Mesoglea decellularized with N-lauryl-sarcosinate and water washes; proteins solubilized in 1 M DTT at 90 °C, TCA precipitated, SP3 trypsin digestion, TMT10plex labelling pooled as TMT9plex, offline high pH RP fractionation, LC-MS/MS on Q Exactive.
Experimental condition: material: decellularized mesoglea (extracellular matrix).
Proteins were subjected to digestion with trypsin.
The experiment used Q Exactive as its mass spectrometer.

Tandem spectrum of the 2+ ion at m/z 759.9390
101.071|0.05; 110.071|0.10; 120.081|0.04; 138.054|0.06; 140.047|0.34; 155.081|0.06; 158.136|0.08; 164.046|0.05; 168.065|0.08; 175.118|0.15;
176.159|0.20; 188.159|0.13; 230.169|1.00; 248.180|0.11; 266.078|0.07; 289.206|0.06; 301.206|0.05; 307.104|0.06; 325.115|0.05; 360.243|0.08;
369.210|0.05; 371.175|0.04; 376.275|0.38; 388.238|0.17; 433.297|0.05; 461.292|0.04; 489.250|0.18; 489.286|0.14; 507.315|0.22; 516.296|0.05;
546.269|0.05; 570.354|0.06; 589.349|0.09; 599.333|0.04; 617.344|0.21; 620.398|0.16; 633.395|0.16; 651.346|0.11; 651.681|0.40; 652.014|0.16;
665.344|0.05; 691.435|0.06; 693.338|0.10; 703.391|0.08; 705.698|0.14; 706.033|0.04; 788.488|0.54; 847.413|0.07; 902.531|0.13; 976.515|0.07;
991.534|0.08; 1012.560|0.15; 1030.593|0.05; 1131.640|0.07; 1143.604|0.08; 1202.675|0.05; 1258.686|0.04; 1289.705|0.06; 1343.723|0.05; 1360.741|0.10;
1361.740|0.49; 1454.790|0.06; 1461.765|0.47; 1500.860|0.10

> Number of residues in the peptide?
Residue count: 10.

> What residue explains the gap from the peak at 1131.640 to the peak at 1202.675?
Difference 71.035, in line with alanine (A) (residue mass 71.037).

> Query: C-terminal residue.
K, lysine.

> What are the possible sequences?
- (tmt)-SATQNPALMK(tmt) (confidence 0.99)

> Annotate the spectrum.
ion	m/z
immonium Q	101.07
cleaved tag	230.17
a1	289.21
a2	360.24
y1	376.28
b2	388.24
a3	461.29
b3	489.29
y2	507.32
a4	589.35
b4-H2O	599.33
b4	617.34
y3	620.40
y4	691.44
y5	788.49
y6	902.53
b8	1012.56
y7	1030.59
y8	1131.64
b9	1143.60
y9	1202.68

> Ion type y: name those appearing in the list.
y1, y2, y3, y4, y5, y6, y7, y8 and y9.

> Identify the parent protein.
Aminopeptidase (NEMVEDRAFT_v1g102784, A7S394), residues 740 to 749.

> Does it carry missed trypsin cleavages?
No, none.